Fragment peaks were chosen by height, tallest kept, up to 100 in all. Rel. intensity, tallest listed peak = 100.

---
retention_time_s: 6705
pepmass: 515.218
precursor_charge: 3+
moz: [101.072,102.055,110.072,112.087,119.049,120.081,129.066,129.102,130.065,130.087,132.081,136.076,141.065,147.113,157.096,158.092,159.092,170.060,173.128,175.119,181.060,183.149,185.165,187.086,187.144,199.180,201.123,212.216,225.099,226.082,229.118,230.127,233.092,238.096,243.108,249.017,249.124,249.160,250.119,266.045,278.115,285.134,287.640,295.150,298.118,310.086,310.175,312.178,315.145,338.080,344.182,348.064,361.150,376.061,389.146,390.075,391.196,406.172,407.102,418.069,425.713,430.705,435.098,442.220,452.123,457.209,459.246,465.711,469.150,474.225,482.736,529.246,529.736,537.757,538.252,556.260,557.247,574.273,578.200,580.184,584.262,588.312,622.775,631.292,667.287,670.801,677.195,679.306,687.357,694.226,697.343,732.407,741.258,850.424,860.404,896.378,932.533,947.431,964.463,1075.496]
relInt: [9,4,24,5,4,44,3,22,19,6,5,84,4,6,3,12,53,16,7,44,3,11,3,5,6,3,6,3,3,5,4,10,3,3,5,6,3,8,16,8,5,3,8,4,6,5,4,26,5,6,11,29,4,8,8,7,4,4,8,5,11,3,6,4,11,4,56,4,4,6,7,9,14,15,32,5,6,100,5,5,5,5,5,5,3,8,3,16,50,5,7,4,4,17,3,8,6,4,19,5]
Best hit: NC[Trioxidation]WQNYLDFHR
Estimated confidence: 0.90
PTMs: trioxidation on C2
Calculated monoisotopic mass: 1542.6310 Da
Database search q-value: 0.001
Protein's organism: Mus musculus
Stretches of unproven order: N1-C2
Interpreted peaks: {"y1+": 175.119, "y2+": 312.178, "y3+": 459.246, "y3++": 230.127, "y4+": 574.273, "y4++": 287.640, "y5+": 687.357, "y5++": 344.182, "y6+": 850.424, "y6++": 425.713, "y7+": 964.463, "y7++": 482.736, "b2+": 266.045, "b3+": 452.123, "b4+": 580.184, "b5+": 694.226, "y1-NH3+": 158.092, "y2-NH3+": 295.150, "y3-NH3+": 442.220, "y4-H2O+": 556.260, "y4-NH3+": 557.247, "y7-NH3+": 947.431, "y7-NH3++": 474.225, "y8-NH3+": 1075.496, "y8-H2O++": 537.757, "y8-NH3++": 538.252, "y9-NH3++": 631.292, "b2-NH3+": 249.017, "b3-NH3+": 435.098, "b5-NH3+": 677.195, "internal-LD-CO": 201.123, "internal-LD": 229.118, "internal-QN": 243.108, "internal-NY-CO": 250.119, "internal-NY": 278.115, "internal-FH": 285.134, "internal-C[Trioxidation]W-CO": 310.086, "internal-WQ": 315.145, "internal-C[Trioxidation]W": 338.080, "internal-NYL": 391.196, "internal-QNY": 406.172, "imm(Q)": 101.072, "imm(H)": 110.072, "imm(R-NH3)": 112.087, "imm(F)": 120.081, "imm(Y)": 136.076, "imm(W)": 159.092}

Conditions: Organism of origin: Mus musculus. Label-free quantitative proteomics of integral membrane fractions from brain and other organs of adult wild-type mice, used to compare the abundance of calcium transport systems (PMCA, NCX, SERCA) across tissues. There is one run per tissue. Sample details: genotype: wild type; material: heart; extract: integral membrane fraction (carbonate-extracted); time: adult. The digesting enzyme was trypsin.